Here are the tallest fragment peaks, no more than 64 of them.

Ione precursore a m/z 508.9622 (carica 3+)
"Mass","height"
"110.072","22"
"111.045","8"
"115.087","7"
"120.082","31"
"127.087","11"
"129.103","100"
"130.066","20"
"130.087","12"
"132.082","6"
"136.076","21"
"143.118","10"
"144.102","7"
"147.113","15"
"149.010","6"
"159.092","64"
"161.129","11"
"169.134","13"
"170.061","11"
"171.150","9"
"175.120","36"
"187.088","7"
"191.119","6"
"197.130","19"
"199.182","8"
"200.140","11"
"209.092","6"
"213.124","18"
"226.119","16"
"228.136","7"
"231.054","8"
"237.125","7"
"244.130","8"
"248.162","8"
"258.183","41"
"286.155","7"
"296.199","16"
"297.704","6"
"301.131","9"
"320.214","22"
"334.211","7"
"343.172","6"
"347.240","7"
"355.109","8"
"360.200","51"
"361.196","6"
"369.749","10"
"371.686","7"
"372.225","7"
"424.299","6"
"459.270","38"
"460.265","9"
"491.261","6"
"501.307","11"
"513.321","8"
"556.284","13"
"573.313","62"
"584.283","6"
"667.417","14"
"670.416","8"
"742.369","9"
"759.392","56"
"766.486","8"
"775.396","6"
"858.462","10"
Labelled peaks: 159.092 [imm(W)] | 169.134 [PV-CO internal] | 175.120 [y1] | 197.130 [PV internal] | 226.119 [b2-H2O] | 244.130 [b2] | 286.155 [y2-NH3] | 296.199 [PVV internal] | 301.131 [WN internal] | 334.211 [b6^2+] | 343.172 [y3-NH3] | 360.200 [y3] | 371.686 [y6-NH3^2+] | 372.225 [b3] | 459.270 [y4] | 556.284 [y5-NH3] | 573.313 [y5] | 667.417 [b6] | 742.369 [y6-NH3] | 759.392 [y6] | 766.486 [b7] | 858.462 [y7]
Best candidate: DKKPVVVWNVGQR (prob. 0.98)
Elemental formula: C69H113N21O18; Calculated monoisotopic mass: 1523.8572 Da; Mass error: +4.9 ppm; Share of listed intensity explained: 46%; Backbone bonds with an ion: 8 of 12; Order taken from the database: D1-K2, P4-V6, G11-Q12

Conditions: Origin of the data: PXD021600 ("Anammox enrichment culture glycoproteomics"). The study's record names Candidatus Kuenenia stuttgartensis and Candidatus Brocadia sapporoensis. Sample details: material: enrichment culture biomass. The proteins had been digested by trypsin. Mass spectrometer Q Exactive, fragmentation HCD.